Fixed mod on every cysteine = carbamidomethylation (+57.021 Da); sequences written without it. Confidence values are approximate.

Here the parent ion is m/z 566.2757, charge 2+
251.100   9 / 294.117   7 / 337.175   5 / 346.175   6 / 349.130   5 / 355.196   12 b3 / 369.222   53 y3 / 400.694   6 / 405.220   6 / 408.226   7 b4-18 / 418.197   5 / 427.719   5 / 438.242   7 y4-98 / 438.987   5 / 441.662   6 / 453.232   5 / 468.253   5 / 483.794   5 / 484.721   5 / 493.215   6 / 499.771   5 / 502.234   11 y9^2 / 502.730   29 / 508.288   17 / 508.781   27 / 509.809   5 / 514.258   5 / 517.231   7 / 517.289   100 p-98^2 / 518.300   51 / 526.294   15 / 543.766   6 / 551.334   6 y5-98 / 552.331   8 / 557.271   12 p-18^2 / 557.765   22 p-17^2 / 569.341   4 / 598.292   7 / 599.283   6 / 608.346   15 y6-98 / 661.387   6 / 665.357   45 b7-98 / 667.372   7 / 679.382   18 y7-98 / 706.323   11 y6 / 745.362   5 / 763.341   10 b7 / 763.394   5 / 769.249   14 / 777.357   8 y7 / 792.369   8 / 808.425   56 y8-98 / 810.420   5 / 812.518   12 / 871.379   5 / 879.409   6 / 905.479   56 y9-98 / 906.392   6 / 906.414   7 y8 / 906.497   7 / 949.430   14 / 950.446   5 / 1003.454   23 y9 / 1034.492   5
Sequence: KPEAGLS[Phospho]PPR
Match probability: 99%
Modifications: phosphorylation on S7
Chemical formula: C46H79N14O17P
Calculated monoisotopic mass: 1130.5485 Da
Mass error: -10.3 ppm
Explained intensity: 55%
Bonds covered: 5 of 9
Protein: Transcription elongation factor A protein 3 (TCEA3, O75764)
Protein positions: 109-118
Taxon: Homo sapiens
Cleavage: one end was not made by the enzyme
Order not shown by the fragments: G5-S7, P8-R10

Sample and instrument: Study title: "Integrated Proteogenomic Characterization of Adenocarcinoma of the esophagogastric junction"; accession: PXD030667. In terms of species, the sample is from Homo sapiens. Proteins were digested with trypsin. The mass spectrometer used for acquisition was autoflex.